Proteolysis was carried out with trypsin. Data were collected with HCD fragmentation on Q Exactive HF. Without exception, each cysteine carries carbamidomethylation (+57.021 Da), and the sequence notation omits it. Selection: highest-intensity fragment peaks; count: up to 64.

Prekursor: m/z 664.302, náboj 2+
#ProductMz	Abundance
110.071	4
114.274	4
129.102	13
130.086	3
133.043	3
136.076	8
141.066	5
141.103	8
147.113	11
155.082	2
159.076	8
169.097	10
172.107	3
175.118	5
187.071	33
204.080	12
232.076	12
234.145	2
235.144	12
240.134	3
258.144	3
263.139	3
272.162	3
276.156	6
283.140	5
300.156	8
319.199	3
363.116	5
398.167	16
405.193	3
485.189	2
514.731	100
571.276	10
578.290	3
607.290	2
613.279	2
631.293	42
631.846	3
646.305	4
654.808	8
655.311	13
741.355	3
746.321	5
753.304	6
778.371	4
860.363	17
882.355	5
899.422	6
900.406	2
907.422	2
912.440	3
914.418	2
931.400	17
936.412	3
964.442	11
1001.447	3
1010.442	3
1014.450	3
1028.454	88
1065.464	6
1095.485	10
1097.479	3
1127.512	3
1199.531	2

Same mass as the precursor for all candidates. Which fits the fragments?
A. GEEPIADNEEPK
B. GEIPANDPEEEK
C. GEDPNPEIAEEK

B
Counting the matched b and y ions gives 3 for A, 11 for B and 5 for C.

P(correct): 99%
Peak labels: 147.113 y1 | 276.156 y2 | 631.293 y5 | 746.321 y6 | 860.363 y7 | 931.400 y8 | 1028.454 y9 | 514.731 y9^2+ | 571.276 y10^2+ | 187.071 b2 | 300.156 b3 | 129.102 y1-H2O | 130.086 y1-NH3 | 258.144 y2-H2O | 613.279 y5-H2O | 1010.442 y9-H2O | 159.076 a2 | 272.162 a3 | 141.103 internal PA-CO | 169.097 internal PA | 283.140 internal PAN | 398.167 internal PAND | 485.189 internal PEEE
Probably co-isolated: QALDGTYSQSTR [z=2] - 175.118 y1 | 578.290 y5 | 741.355 y6 | 899.422 y8 | 964.442 b9 | 1014.450 y9